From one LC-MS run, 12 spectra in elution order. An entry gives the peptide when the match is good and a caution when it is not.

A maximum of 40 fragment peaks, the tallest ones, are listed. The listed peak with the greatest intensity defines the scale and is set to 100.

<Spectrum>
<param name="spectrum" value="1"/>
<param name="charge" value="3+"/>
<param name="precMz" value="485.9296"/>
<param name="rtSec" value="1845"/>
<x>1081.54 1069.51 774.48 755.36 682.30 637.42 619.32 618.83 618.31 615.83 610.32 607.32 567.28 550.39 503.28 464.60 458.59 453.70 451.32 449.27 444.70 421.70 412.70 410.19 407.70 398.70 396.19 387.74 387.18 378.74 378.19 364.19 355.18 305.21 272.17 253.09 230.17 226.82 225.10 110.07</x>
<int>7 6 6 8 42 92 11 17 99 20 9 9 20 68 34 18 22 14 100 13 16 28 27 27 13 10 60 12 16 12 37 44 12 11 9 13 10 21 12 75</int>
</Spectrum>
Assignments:
110.07  immonium H
225.10  int HS
253.09  int DH
305.21  intact tag
378.74  y4-H2O++
387.74  y4++
410.19  b4++
444.70  b5-H2O++
451.32  y1+
453.70  b5++
464.60  precursor-CH4SO+++
503.28  b2-CH4SO+
550.39  y2+
567.28  b2+
618.31  b3-CH4SO+
637.42  y3+
682.30  b3+
755.36  b4-CH4SO+
774.48  y4+
Best hit: [TMTpro]-M[Oxidation]DDHSVK[TMTpro]
Probability: 99%
Elemental formula: C49[13C]14H104N12[15N]4O20S
Theoretical neutral mass: 1454.7685 Da
Error: -1.0 ppm
From protein: Glutamate dehydrogenase (Bd0717, Q6MPX2)
Taxon: Bdellovibrio bacteriovorus
Observed mass: 1454.767 Da

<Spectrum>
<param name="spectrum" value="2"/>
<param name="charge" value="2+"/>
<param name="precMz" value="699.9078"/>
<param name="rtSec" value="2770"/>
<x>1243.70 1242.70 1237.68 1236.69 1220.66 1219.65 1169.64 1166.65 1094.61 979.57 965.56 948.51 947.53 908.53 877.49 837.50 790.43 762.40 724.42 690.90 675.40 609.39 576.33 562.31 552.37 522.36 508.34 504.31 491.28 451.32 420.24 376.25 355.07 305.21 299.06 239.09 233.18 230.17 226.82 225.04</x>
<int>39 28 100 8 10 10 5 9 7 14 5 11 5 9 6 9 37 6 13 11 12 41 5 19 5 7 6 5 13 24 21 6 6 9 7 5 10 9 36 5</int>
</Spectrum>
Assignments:
305.21  intact tag
420.24  b1+
451.32  y1+
491.28  b2+
552.37  y2+
562.31  b3+
609.39  y3+
675.40  b4+
690.90  precursor-H2O++
724.42  y4+
790.43  b5+
837.50  y5+
908.53  y6+
948.51  b7+
979.57  y7+
Best hit: [TMTpro]-DAALDGTK[TMTpro]
Probability: 99%
Elemental formula: C48[13C]14H105N11[15N]4O20
Theoretical neutral mass: 1397.8011 Da
Error: -0.1 ppm
Observed mass: 1397.801 Da

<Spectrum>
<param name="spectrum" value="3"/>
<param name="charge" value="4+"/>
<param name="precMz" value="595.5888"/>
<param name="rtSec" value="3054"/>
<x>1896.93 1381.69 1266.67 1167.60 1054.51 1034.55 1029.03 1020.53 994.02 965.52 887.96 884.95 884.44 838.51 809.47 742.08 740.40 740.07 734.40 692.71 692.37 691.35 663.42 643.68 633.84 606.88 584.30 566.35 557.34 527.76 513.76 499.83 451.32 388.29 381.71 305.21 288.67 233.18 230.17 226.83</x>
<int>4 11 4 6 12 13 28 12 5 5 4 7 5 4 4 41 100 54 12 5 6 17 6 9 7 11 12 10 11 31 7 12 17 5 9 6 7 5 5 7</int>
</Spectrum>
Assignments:
288.67  b2++
305.21  intact tag
381.71  b4++
451.32  y1+
499.83  y3++
527.76  b6++
557.34  y4++
566.35  y2+
584.30  b7++
606.88  y5++
633.84  b8++
643.68  b11+++
663.42  y6++
691.35  b9++
809.47  y8++
1054.51  b6+
1167.60  b7+
1266.67  b8+
1381.69  b9+
Best hit: [TMTpro]-RDGEYEIVDK[TMTpro]DK[TMTpro]
Probability: 99%
Elemental formula: C86[13C]21H174N20[15N]6O33
Theoretical neutral mass: 2378.3263 Da
Error: -0.1 ppm
From protein: DNA-directed RNA polymerase subunit beta (rpoB, Q6MJ09)
Taxon: Bdellovibrio bacteriovorus
Observed mass: 2378.326 Da

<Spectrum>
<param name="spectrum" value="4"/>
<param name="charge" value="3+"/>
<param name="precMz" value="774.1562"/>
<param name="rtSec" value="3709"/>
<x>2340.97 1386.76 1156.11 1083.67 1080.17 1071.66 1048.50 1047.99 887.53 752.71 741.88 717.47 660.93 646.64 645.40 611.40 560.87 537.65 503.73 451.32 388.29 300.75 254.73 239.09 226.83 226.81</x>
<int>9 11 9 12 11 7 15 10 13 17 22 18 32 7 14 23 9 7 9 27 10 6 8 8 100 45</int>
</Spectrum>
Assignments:
451.32  y1+
560.87  b5++
611.40  b6++
645.40  y3+
660.93  b7++
717.47  b8++
887.53  y5+
Best hit: [TMTpro]-K[TMTpro]VVANTVLLEGHK[TMTpro]
Probability: 99%
Elemental formula: C87[13C]21H185N21[15N]6O27
Theoretical neutral mass: 2319.4460 Da
Error: +0.3 ppm
From protein: Endonuclease MutS2 (mutS, Q6MNH7)
Taxon: Bdellovibrio bacteriovorus
Observed mass: 2319.447 Da

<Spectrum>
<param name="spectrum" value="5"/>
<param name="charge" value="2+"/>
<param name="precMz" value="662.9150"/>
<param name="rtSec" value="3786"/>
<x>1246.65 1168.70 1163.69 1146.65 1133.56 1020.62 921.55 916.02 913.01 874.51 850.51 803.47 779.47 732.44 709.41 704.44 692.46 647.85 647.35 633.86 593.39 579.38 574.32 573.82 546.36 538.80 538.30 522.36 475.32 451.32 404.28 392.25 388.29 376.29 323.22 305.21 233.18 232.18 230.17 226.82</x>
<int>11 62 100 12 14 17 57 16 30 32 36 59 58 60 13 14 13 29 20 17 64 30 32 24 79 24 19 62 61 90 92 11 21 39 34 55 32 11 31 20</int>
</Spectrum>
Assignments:
305.21  intact tag
376.29  a1+
404.28  b1+
451.32  y1+
475.32  b2+
522.36  y2+
546.36  b3+
593.39  y3+
704.44  a4+
732.44  b4+
779.47  y4+
803.47  b5+
850.51  y5+
874.51  b6+
921.55  y6+
Best hit: [TMTpro]-VAAWAAK[TMTpro]
Probability: 99%
Elemental formula: C50[13C]14H103N11[15N]4O14
Theoretical neutral mass: 1323.8160 Da
Error: -0.4 ppm
From protein: Deoxyribodipyrimidine photolyase-class I (phr, Q6ML17)
Taxon: Bdellovibrio bacteriovorus
Observed mass: 1323.815 Da

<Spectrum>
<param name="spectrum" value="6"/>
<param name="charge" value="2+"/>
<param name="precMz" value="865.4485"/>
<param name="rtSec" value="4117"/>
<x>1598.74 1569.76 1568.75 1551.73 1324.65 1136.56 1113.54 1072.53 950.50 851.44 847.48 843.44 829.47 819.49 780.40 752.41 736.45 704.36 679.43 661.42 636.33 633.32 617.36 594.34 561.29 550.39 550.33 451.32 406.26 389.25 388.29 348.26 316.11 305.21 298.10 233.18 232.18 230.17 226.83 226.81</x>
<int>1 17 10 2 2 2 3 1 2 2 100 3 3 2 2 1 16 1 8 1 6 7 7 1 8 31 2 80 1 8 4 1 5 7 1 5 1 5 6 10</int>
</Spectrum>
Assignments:
305.21  intact tag
389.25  y3+
406.26  b1+
594.34  b3+
617.36  y5+
752.41  a5+
780.40  b5+
851.44  b6+
950.50  y8+
1113.54  b8+
1136.56  y10+
1324.65  y12+
Best hit: [TMTpro]-TSTGEAFDLDTLR
Probability: 90%
Elemental formula: C68[13C]7H121N17[15N]2O27
Theoretical neutral mass: 1728.8855 Da
Error: -1.8 ppm
From protein: Lipoprotein (Bd0415, Q6MQP5)
Taxon: Bdellovibrio bacteriovorus
Observed mass: 1728.882 Da

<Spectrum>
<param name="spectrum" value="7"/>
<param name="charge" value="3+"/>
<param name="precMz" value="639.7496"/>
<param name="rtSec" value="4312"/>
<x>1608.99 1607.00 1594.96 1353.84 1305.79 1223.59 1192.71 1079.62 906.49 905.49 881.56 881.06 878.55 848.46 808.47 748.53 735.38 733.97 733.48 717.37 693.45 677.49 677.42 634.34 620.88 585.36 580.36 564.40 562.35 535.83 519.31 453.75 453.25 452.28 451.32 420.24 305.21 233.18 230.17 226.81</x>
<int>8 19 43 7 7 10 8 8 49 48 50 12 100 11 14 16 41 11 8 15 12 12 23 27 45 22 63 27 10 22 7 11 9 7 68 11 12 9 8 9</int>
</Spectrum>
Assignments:
305.21  intact tag
451.32  y1+
452.28  b1+
535.83  b4++
564.40  y2+
585.36  b5++
620.88  b6++
677.42  b7++
677.49  y3+
733.48  y8++
733.97  b8++
748.53  y4+
1353.84  b7+
Best hit: [TMTpro]-FK[TMTpro]GEVAILK[TMTpro]
Probability: 99%
Elemental formula: C72[13C]21H156N14[15N]6O21
Theoretical neutral mass: 1916.2281 Da
Error: -0.6 ppm
From protein: Membrane-bound lytic murein transglycosylase D (mltD, Q6MNV5)
Taxon: Bdellovibrio bacteriovorus
Observed mass: 1916.227 Da
Looks chimeric with: [TMTpro]-DVDTLGMADIEK[TMTpro], charge 3, m/z 639.02; its peaks: b2+ 519.31, y2+ 580.36, b3+ 634.34, y3+ 693.45, b4+ 735.38, y4+ 808.47, b5+ 848.46, b6+ 905.49

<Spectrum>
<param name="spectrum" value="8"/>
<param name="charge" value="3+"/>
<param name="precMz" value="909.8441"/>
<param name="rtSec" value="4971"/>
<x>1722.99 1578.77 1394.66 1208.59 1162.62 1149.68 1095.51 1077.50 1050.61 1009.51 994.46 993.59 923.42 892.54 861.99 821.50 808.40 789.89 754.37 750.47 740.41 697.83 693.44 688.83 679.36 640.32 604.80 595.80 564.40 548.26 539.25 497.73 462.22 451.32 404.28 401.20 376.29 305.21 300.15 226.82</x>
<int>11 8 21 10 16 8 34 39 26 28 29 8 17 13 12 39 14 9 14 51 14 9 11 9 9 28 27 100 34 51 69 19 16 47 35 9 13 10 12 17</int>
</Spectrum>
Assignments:
305.21  intact tag
376.29  a1+
404.28  b1+
740.41  y6+
861.99  y13++
1009.51  y9+
1162.62  y19++
1722.99  y13+
Best hit: [TMTpro]-VPTGSMQPALK[TMTpro]PGDFIFASR
Probability: 60%
Observed mass: 2726.510 Da

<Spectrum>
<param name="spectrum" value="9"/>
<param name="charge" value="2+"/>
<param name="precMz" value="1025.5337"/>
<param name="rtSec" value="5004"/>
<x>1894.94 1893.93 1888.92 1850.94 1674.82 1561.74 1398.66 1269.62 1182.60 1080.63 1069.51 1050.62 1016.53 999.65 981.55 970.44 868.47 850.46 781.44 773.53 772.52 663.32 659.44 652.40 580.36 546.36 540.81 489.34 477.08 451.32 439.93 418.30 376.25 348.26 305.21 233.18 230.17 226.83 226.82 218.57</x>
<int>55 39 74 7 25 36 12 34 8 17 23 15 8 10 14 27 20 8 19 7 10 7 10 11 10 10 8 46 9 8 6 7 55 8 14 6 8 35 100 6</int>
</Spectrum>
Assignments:
305.21  intact tag
348.26  a1+
376.25  b1+
489.34  b2+
652.40  b3+
663.32  y6+
781.44  b4+
850.46  b5-H2O+
868.47  b5+
970.44  y9+
981.55  b6+
1016.53  precursor-H2O++
1069.51  y10+
1080.63  b7+
1182.60  y11+
1269.62  y12+
1398.66  y13+
1561.74  y14+
1674.82  y15+
Best hit: [TMTpro]-AIYESLVGSYMTAGQR
Probability: 99%
Elemental formula: C84[13C]7H145N21[15N]2O28S
Theoretical neutral mass: 2049.0526 Da
Error: +0.1 ppm
From protein: Succinylglutamic semialdehyde dehydrogenase (astD, Q6MRF6)
Taxon: Bdellovibrio bacteriovorus
Observed mass: 2049.053 Da

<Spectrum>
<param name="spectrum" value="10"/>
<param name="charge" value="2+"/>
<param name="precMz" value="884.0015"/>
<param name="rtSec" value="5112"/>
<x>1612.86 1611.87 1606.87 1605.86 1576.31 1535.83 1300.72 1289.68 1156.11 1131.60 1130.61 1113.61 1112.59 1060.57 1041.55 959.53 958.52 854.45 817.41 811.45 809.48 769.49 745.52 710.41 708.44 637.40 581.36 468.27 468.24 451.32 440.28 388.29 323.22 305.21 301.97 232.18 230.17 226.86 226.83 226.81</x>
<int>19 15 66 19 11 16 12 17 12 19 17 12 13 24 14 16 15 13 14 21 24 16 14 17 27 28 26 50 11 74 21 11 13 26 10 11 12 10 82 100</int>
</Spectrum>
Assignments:
305.21  intact tag
440.28  a1+
451.32  y1+
468.27  b1+
581.36  b2+
637.40  y2+
708.44  y3+
710.41  b3+
809.48  y4+
811.45  b4+
958.52  b5+
959.53  b5+ M+1
1041.55  b6-H2O+
1112.59  b7-H2O+
1130.61  b7+
1131.60  b7+ M+1
Best hit: [TMTpro]-YLETFTAWK[TMTpro]
Probability: 99%
Elemental formula: C73[13C]14H129N13[15N]4O21
Theoretical neutral mass: 1765.9900 Da
Error: -0.9 ppm
From protein: Aerobactin siderophore biosynthesis protein iucB (iucB, Q6MMQ1)
Taxon: Bdellovibrio bacteriovorus
Observed mass: 1765.988 Da

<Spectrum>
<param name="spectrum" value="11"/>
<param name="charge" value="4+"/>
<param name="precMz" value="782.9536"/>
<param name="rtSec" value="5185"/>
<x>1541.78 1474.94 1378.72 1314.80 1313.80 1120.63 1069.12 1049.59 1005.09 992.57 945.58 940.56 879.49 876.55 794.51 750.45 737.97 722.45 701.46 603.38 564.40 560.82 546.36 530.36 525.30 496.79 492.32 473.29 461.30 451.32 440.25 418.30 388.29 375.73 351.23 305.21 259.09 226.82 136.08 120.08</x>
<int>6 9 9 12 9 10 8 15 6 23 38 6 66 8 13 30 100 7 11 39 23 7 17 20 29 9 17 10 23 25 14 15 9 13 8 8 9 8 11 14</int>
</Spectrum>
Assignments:
120.08  immonium F
136.08  immonium Y
259.09  int EE
305.21  intact tag
351.23  y3++
418.30  b1+
451.32  y1+
473.29  y5++
492.32  y7+++
530.36  int PK[TMTpro]
546.36  b2+
564.40  y2+
603.38  b3+
701.46  y3+
722.45  a4+
737.97  y7++
750.45  b4+
794.51  y8++
879.49  b5+
940.56  y10++
945.58  y5+
992.57  b6+
1005.09  y11++
1049.59  b7+
1069.12  y13++
1120.63  b8+
1378.72  b10+
1474.94  y7+
1541.78  b11+
Best hit: [TMTpro]-LQGFELGAEEYIPK[TMTpro]PFHLK[TMTpro]
Probability: 99%
Elemental formula: C130[13C]21H233N27[15N]6O37
Theoretical neutral mass: 3127.7892 Da
Error: -1.2 ppm
From protein: Conserved Two-component response regulator (Bd3451, Q6MHT7)
Taxon: Bdellovibrio bacteriovorus
Observed mass: 3127.785 Da

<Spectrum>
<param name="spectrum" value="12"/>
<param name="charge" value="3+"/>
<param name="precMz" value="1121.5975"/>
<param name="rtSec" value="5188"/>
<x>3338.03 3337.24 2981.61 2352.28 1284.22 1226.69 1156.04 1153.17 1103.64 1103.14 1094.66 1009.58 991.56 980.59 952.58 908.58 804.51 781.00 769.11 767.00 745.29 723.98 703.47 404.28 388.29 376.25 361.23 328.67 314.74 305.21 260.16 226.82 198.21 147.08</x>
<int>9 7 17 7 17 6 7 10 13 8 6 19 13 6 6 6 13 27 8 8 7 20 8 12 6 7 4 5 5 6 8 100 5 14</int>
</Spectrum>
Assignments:
147.08  y1+
260.16  y2+
305.21  intact tag
404.28  b1+
703.47  b4+
723.98  b8++
781.00  b9++
804.51  b5+
980.59  b14++
1103.14  b16++
1103.64  b16++ M+1
Best hit: [TMTpro]-VLSVTPIK[TMTpro]NPTGSGMNVFDYSSEAIQ
Probability: 90%
Elemental formula: C137[13C]14H242N32[15N]4O47S
Theoretical neutral mass: 3361.7725 Da
Error: -0.5 ppm
From protein: Uncharacterized protein (Bd0217, Q6MR80)
Taxon: Bdellovibrio bacteriovorus
Observed mass: 3361.771 Da

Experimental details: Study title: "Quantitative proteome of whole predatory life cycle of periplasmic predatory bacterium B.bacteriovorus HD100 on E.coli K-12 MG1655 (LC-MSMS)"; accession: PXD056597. Sample species: Bdellovibrio bacteriovorus HD100. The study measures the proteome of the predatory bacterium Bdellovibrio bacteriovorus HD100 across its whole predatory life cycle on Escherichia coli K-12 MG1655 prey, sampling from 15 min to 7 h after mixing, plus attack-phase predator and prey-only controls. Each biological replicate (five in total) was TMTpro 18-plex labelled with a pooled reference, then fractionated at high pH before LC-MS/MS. Protein cleavage by trypsin. MS instrument: Orbitrap Fusion Lumos.